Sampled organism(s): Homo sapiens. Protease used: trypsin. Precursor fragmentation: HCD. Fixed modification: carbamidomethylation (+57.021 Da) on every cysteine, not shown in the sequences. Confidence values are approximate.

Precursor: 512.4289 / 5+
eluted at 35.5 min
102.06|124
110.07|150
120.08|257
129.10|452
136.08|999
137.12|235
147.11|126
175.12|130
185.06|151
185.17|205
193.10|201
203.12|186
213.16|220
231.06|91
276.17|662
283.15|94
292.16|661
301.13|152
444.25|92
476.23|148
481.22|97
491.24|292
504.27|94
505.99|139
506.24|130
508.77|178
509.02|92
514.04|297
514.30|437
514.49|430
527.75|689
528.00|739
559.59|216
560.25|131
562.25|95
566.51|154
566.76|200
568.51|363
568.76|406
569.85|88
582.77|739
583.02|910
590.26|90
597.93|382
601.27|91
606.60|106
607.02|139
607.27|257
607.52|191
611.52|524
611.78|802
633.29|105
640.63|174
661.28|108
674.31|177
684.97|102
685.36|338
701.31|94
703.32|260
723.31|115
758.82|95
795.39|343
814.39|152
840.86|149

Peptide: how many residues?
It has 22 residues.

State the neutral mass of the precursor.
2557.108 Da, i.e. (m/z − 1.00728) × 5.

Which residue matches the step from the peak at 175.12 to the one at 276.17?
The distance between the peaks is 101.05, which fits the residue mass of threonine (T), 101.05.

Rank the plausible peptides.
DDGYSTKDSYSSRDYPSSRDTR 99%

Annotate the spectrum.
immonium Y = 136.08 | y1 = 175.12 | b2 = 231.06 | y2 = 276.17 | y12+++ = 476.23 | y8++ = 491.24 | p-NH3^5 = 509.02 | y14+++ = 559.59 | y15+++ = 597.93 | y16+++ = 640.63 | y17+++ = 674.31 | y18+++ = 703.32 | b19+++ = 723.31